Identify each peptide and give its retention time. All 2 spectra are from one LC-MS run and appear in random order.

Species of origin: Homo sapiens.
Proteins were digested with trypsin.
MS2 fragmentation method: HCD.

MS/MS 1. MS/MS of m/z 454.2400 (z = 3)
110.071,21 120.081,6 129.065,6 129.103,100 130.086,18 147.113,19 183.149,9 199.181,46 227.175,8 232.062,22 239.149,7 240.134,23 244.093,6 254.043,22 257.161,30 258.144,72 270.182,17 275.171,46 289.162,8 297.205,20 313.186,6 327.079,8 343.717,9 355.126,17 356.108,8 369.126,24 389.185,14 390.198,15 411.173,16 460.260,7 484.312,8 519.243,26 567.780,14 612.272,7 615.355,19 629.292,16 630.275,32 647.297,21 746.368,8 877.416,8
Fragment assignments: y1+ +K (147.11), y2+ +Q (275.17), y3+ +D (390.20), y4+ +E (519.24), y5+ +Q (647.30), y6+ +V (746.37), y7+ +M (877.42), y9++ +KE (567.78), b2+ +LI (227.18), b4+ +KE (484.31), b5+ +M (615.36), y1-H2O+ (129.10), y1-NH3+ (130.09), y2-H2O+ (257.16), y2-NH3+ (258.14), y5-H2O+ (629.29), y5-NH3+ (630.28), a2+ (199.18), int DQ (244.09), int KEM (389.19)
Best candidate: LIKEMVQEDQK
Match confidence: strong, 90%
Retention time: 29.4 min

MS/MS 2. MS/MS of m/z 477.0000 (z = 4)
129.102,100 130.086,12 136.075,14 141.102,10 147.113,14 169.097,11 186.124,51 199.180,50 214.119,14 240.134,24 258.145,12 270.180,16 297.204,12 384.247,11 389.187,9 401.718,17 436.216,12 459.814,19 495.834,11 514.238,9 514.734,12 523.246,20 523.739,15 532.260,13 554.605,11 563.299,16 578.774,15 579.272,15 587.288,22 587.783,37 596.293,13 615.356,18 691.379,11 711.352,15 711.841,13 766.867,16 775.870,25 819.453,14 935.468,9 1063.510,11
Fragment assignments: y1+ +K (147.11), y4+ +RME (563.30), y5+ +K (691.38), y6+ +Q (819.45), y8+ +ED (1063.51), y8++ (532.26), y9++ +Q (596.29), y11++ +MV (711.35), y12++ +E (775.87), b5+ (615.36), y1-H2O+ (129.10), y1-NH3+ (130.09), y2-H2O+ (258.15), y3-H2O+ (389.19), y6-NH3++ (401.72), y9-H2O++ (587.29), y9-NH3++ (587.78), y12-H2O++ (766.87), a2+ (199.18)
Best candidate: LIKEMVQEDQKRMEK
Match confidence: strong, 90%
Retention time: 30.8 min